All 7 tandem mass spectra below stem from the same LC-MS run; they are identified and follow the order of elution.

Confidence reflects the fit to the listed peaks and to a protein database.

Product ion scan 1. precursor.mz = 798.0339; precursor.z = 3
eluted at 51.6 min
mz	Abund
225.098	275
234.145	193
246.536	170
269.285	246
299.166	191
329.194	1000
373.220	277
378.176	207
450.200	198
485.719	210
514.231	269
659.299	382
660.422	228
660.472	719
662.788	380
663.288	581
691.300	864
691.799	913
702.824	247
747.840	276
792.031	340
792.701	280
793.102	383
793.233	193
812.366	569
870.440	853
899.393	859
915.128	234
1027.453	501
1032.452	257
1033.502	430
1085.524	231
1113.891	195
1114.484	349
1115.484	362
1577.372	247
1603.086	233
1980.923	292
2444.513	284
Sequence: ARNNTALEYSGTSGASGDSSHPGR
Estimated probability: 90%
Source protein: MAP/microtubule affinity-regulating kinase 3 (par-1, A1ZBL9); Order not fixed by the main ion series: A1-E8, S10-T12, D18-H21, P22-R24
Assigned peaks: y3+ 329.194; y7++ 378.176; y8+ 812.366; y9+ 899.393; y9++ 450.200; y10++ 485.719; y11+ 1027.453; y11++ 514.231; y12+ 1114.484; b8+ 870.440; b9+ 1033.502; b21++ 1032.452; b14-H2O++ 702.824; parent-H2O+++ 792.031; internal SH 225.098; y12+ 13C 1115.484

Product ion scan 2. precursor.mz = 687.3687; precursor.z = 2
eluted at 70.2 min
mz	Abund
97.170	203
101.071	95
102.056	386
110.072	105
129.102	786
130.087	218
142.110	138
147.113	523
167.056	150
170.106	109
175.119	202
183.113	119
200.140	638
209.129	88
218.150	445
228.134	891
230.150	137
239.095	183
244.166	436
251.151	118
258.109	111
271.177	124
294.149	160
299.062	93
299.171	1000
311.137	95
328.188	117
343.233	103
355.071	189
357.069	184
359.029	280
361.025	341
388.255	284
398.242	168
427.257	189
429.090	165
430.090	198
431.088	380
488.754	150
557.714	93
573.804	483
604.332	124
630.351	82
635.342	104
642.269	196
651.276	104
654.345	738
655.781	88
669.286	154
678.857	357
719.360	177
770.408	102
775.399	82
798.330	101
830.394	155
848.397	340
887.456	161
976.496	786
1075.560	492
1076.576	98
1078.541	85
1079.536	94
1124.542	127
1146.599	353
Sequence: NLAVKEDTDGLAK
Estimated probability: 99%
Order not fixed by the main ion series: T8-D9, G10-L11
Assigned peaks: y1+ 147.113; y2+ 218.150; y4+ 388.255; y6+ 604.332; y7+ 719.360; y8+ 848.397; y9+ 976.496; y9++ 488.754; y10+ 1075.560; y11+ 1146.599; y11++ 573.804; y12++ 630.351; b2+ 228.134; b3+ 299.171; b4+ 398.242; b6++ 328.188; b7+ 770.408; y1-H2O+ 129.102; y1-NH3+ 130.087; y8-H2O+ 830.394; a2+ 200.140; a3+ 271.177; parent-NH3++ 678.857; imm(E) 102.056

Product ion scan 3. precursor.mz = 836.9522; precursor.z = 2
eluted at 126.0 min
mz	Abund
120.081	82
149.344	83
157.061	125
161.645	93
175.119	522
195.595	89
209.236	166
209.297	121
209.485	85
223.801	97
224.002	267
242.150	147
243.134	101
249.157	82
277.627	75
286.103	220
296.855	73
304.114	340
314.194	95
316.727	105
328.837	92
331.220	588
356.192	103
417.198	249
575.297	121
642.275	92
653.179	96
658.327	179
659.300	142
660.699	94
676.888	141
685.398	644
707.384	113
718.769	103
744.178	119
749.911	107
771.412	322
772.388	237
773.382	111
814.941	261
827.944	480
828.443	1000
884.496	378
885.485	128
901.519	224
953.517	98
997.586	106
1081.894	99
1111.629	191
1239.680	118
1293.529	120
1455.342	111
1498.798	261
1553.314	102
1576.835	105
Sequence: SSELQNIILTNERR
Estimated probability: 90%
Source protein: Kinesin heavy chain (Khc, P17210); Order not fixed by the main ion series: S1-E3, Q5-N6, I8-E12
Assigned peaks: y1+ 175.119; y2+ 331.220; y7+ 901.519; y11++ 685.398; b3+ 304.114; b4+ 417.198; b6+ 659.300; b7+ 772.388; b13+ 1498.798; y2-NH3+ 314.194; y5-NH3+ 658.327; y6-NH3+ 771.412; y7-NH3+ 884.496; y8-NH3+ 997.586; y9-NH3+ 1111.629; y10-NH3+ 1239.680; y11-NH3++ 676.888; b2-H2O+ 157.061; b3-H2O+ 286.103; b6-NH3+ 642.275; parent-H2O++ 827.944; parent-NH3++ 828.443; internal LQ 242.150; internal EL 243.134; internal LQN 356.192

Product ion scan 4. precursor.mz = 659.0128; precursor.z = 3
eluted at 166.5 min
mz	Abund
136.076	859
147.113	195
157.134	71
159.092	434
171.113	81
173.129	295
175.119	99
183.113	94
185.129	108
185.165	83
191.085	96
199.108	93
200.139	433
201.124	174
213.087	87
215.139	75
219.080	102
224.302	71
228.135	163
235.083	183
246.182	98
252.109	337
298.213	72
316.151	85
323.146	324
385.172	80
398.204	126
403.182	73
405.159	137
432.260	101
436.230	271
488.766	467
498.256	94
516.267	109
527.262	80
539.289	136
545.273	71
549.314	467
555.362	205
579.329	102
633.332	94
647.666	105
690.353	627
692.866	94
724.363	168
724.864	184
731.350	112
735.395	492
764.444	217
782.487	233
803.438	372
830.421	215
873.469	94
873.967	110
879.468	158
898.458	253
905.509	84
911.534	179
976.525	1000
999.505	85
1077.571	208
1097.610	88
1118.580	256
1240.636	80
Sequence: NHAILWYTPDGKFWVK
Estimated probability: 99%
Order not fixed by the main ion series: N1-H2, G11-K12
Assigned peaks: y1+ 147.113; y2+ 246.182; y3+ 432.260; y4+ 579.329; y6+ 764.444; y7+ 879.468; y8+ 976.525; y8++ 488.766; y9+ 1077.571; y9++ 539.289; y10+ 1240.636; b2+ 252.109; b3+ 323.146; b4+ 436.230; b5+ 549.314; b6+ 735.395; b7+ 898.458; b8+ 999.505; b2-NH3+ 235.083; internal AI-CO 157.134; internal TP-CO 171.113; internal AI 185.129; internal TP 199.108; internal PD 213.087; internal AIL 298.213; internal PDGK 398.204; internal PDGKF 545.273; internal PDGKFW 731.350; imm(Y) 136.076; imm(W) 159.092
Likely also present: SISDLIGSLNSGR [z=2] - y1+ 175.119; b2+ 201.124; b4+ 403.182; b5+ 516.267; y6+ 633.332; y7+ 690.353; y8+ 803.438; y11+ 1118.580

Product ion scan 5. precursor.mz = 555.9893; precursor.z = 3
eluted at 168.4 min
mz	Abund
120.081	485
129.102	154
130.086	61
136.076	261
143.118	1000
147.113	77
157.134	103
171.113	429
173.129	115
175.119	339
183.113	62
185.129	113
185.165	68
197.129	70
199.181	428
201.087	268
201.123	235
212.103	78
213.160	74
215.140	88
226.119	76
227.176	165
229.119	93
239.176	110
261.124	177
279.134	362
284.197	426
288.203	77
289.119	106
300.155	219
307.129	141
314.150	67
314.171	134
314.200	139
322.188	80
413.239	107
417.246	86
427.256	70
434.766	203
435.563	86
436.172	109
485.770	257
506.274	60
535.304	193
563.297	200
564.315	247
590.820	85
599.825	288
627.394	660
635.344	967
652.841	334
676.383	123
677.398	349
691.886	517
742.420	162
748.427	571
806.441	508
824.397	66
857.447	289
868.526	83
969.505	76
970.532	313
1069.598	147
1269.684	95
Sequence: GILIAEVLDDPQKVR
Estimated probability: 99%
Source protein: Uncharacterized protein CG7065 (CG7065, Q7YZA2); Order not fixed by the main ion series: G1-I2, P11-V14
Assigned peaks: y1+ 175.119; y5+ 627.394; y5++ 314.200; y6+ 742.420; y7+ 857.447; y8+ 970.532; y8++ 485.770; y9+ 1069.598; y9++ 535.304; y10++ 599.825; y11+ 1269.684; y11++ 635.344; y12++ 691.886; y13++ 748.427; b2+ 171.113; b3+ 284.197; y10-H2O++ 590.820; a2+ 143.118; internal IA-CO 157.134; internal IA 185.129; internal VL-CO 185.165; internal IL-CO 199.181; internal AE 201.087; internal EV-CO 201.123; internal VL 213.160; internal PQ 226.119; internal IL 227.176; internal EV 229.119; internal AEV 300.155; internal IAE 314.171; internal IAEV 413.239; internal LIAE 427.256

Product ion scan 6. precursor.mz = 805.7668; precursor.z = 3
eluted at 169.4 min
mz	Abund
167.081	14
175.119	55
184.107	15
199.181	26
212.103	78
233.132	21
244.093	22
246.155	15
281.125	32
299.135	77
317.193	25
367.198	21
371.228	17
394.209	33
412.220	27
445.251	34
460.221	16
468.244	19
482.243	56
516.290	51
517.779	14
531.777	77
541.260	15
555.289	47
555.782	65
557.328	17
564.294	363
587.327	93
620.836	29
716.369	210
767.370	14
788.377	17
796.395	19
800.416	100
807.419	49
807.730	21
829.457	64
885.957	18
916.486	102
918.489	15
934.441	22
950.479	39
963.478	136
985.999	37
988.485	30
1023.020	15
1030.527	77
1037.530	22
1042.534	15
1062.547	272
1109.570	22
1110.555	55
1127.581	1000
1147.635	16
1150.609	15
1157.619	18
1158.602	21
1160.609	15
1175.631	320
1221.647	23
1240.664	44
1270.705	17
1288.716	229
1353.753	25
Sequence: KIESVNEYVLIPNSIEAAQAAR
Estimated probability: 99%
Order not fixed by the main ion series: K1-E3, S4-V5, N6-E7
Assigned peaks: y1+ 175.119; y2+ 246.155; y3+ 317.193; y4+ 445.251; y5+ 516.290; y6+ 587.327; y7+ 716.369; y8+ 829.457; y9+ 916.486; y10+ 1030.527; y11+ 1127.581; y11++ 564.294; y12+ 1240.664; y12++ 620.836; y13+ 1353.753; b3+ 371.228; b5+ 557.328; b7+ 800.416; b8+ 963.478; b8++ 482.243; b9+ 1062.547; b9++ 531.777; b10+ 1175.631; b11+ 1288.716; y11-H2O+ 1109.570; y11-NH3+ 1110.555; y11-H2O++ 555.289; y11-NH3++ 555.782; b10-H2O+ 1157.619; b10-NH3+ 1158.602; b11-H2O+ 1270.705; a10+ 1147.635; internal PN-CO 184.107; internal PN 212.103; internal NE 244.093; internal PNS-H2O 281.125; internal PNS 299.135; internal IPNS 412.220; internal PNSIE 541.260

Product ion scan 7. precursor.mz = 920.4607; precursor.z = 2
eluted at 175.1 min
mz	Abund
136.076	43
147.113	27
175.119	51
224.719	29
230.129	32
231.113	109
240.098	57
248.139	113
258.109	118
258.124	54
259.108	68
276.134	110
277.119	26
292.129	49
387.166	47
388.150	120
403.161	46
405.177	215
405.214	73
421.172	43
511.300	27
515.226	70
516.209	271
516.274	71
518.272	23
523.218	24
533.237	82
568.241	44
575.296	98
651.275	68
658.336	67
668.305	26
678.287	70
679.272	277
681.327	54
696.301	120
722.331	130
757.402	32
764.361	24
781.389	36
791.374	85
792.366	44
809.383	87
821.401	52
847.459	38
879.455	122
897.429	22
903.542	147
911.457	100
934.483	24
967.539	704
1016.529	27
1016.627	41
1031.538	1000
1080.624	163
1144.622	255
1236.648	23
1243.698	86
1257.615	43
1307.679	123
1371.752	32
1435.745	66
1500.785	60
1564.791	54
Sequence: QFEQYLPLVM(+15.99)GPVM(+15.99)R
Estimated probability: 99%
Source protein: FI07923p (Karybeta3, Q9VN44); Order not fixed by the main ion series: Q1-F2, P12-M14
Assigned peaks: y1+ 175.119; y4+ 518.272; y5+ 575.296; y6+ 722.331; y7+ 821.401; y8+ 934.483; y9+ 1031.538; y9++ 516.274; y10+ 1144.622; y11+ 1307.679; y12+ 1435.745; y13+ 1564.791; b2+ 276.134; b3+ 405.177; b4+ 533.237; b5+ 696.301; b6+ 809.383; y5-CH4SO+ 511.300; y6-CH4SO+ 658.336; y7-CH4SO+ 757.402; y9-CH4SO+ 967.539; y10-CH4SO+ 1080.624; y12-CH4SO+ 1371.752; y13-CH4SO+ 1500.785; b2-H2O+ 258.124; b2-NH3+ 259.108; b3-H2O+ 387.166; b3-NH3+ 388.150; b4-H2O+ 515.226; b4-NH3+ 516.209; b5-H2O+ 678.287; b5-NH3+ 679.272; b6-H2O+ 791.374; a2+ 248.139; a5+ 668.305; a6+ 781.389; parent-H2O++ 911.457; internal EQ-H2O 240.098; internal EQ 258.109; internal FE 277.119; internal QY 292.129; internal EQY-H2O 403.161; internal QYL 405.214; internal EQY 421.172; internal FEQY 568.241; imm(Y) 136.076

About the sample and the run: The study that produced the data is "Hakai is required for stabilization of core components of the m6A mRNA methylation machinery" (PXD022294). Sampled organism(s): Drosophila melanogaster. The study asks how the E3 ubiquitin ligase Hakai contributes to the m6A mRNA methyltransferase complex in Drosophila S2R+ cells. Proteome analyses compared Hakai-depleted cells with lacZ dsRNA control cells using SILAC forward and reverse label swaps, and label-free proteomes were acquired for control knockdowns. Sample details: strain: S2R+; material: cells; genotype: control knockdown (lacZ dsRNA). Digestion of the proteins employed trypsin. The peptide ions were fragmented by HCD; the mass spectrometer was Q Exactive Plus.